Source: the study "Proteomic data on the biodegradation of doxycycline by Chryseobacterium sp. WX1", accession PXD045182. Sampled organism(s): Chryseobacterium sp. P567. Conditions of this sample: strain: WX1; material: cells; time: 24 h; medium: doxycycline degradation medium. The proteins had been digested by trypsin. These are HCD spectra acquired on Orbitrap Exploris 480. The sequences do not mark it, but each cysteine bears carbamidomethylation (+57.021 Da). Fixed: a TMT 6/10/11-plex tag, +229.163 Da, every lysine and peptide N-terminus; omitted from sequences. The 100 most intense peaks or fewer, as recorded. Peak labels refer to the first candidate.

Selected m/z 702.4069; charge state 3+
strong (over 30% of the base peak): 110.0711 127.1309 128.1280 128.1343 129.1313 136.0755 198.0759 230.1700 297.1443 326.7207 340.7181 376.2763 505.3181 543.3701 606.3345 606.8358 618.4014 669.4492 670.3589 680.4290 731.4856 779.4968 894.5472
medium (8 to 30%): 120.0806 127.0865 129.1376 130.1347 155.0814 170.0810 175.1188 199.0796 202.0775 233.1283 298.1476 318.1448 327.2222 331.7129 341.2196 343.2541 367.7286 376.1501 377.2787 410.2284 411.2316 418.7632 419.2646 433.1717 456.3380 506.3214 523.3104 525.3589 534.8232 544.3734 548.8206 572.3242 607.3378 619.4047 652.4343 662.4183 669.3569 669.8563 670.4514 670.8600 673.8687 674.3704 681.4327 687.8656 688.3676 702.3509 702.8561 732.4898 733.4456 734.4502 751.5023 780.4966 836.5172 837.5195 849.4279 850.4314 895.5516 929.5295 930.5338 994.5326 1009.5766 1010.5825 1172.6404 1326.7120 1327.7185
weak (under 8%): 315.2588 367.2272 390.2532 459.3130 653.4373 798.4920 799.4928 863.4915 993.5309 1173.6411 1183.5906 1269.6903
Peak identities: 110.0711 (imm. H), 127.0865 (GP-28 internal), 127.1309 (reporter ion), 128.1280 (reporter ion), 128.1343 (reporter ion), 129.1313 (reporter ion), 129.1376 (reporter ion), 130.1347 (reporter ion), 136.0755 (imm. Y), 155.0814 (GP internal), 230.1700 (cleaved tag), 315.2588 (a1), 318.1448 (GPY internal), 331.7129 (b4-18^2+), 340.7181 (b4^2+), 341.2196 (b4^2+ isotope), 343.2541 (b1), 376.1501 (PYD internal), 376.2763 (y1), 377.2787 (y1 isotope), 390.2532 (b5^2+), 418.7632 (b6^2+), 419.2646 (b6^2+ isotope), 433.1717 (GPYD internal), 456.3380 (b2), 505.3181 (y2), 506.3214 (y2 isotope), 525.3589 (b3-18), 543.3701 (b3), 544.3734 (b3 isotope), 548.8206 (b8^2+), 606.3345 (b9^2+), 606.8358 (b9^2+ isotope), 607.3378 (b9^2+ 2nd isotope), 618.4014 (y3), 619.4047 (y3 isotope), 652.4343 (a4), 653.4373 (a4 isotope), 662.4183 (b4-18), 680.4290 (b4), 681.4327 (b4 isotope), 687.8656 (b10^2+), 688.3676 (b10^2+ isotope), 731.4856 (y4), 732.4898 (y4 isotope), 751.5023 (a5), 779.4968 (b5), 780.4966 (b5 isotope), 836.5172 (b6), 837.5195 (b6 isotope), 894.5472 (y5), 895.5516 (y5 isotope), 1009.5766 (y6), 1010.5825 (y6 isotope), 1172.6404 (y7), 1173.6411 (y7 isotope), 1269.6903 (y8), 1326.7120 (y9), 1327.7185 (y9 isotope)
Best hit: LISHVGPYDYLLEK (0.99)
PTMs: only the fixed ones; Precursor mass error: +0.7 ppm; Share of listed intensity explained: 67%; Backbone bonds with an ion: 13 of 13; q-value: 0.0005; Measured neutral mass: 2104.199 Da; Order not shown by the fragments: none